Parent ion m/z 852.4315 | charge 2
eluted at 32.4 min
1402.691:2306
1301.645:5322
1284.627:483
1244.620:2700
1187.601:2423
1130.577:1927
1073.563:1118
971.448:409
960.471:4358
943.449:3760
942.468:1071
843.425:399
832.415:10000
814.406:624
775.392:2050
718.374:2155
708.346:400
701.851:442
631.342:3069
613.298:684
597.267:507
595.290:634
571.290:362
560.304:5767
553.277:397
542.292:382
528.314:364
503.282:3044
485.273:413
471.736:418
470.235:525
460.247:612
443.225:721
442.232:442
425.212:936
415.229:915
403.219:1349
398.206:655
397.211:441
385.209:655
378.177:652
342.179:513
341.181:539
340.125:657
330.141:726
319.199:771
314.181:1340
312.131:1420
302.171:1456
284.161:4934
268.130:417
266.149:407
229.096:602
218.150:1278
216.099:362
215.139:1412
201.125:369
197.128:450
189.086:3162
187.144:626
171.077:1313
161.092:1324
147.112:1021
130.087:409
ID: TSLTGGGGLQGGSAGPSTAK
Reliability: secure
Lower-ranked matches: none
Theoretical neutral mass: 1702.8486 Da; Error: -0.1 ppm; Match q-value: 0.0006; Protein match: Uncharacterized protein (EAY07_15845, A0AAW4AYI9); Residues: 6-25; Protein's organism: Vibrio anguillarum; Specificity: one end was not made by the enzyme; Stretches of unproven order: T1-S2, P16-S17
Peaks accounted for: y1-17 = 130.087 | y1 = 147.112 | a2 = 161.092 | b2-18 = 171.077 | int LT-28 = 187.144 | b2 = 189.086 | int LT-18 = 197.128 | y2-17 = 201.125 | int LT = 215.139 | int TGG = 216.099 | y2 = 218.150 | b3-18 = 284.161 | b3 = 302.171 | y3 = 319.199 | int QGGS = 330.141 | b4-18 = 385.209 | b4 = 403.219 | b5-18 = 442.232 | y11-18^2 = 471.736 | y5-18 = 485.273 | y5 = 503.282 | y6-18 = 542.292 | y6 = 560.304 | b8-18 = 613.298 | y7 = 631.342 | y17^2 = 701.851 | y8 = 718.374 | y9 = 775.392 | y10-18 = 814.406 | y10 = 832.415 | prec-18^2 = 843.425 | y11-18 = 942.468 | y11-17 = 943.449 | y11 = 960.471 | y12 = 1073.563 | y13 = 1130.577 | y14 = 1187.601 | y15 = 1244.620 | y16-17 = 1284.627 | y16 = 1301.645 | y17 = 1402.691

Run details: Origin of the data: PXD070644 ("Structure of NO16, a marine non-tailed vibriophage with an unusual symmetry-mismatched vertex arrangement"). Organisms in this study: Vibrio anguillarum and Elsinorevirus NO16. Sample conditions: strain: NO16; material: purified virions; extract: S-Trap trypsin digestion; genome: MH730557. Protease used: trypsin. For these measurements the instrument was Orbitrap Exploris 240 and fragmentation was done by HCD.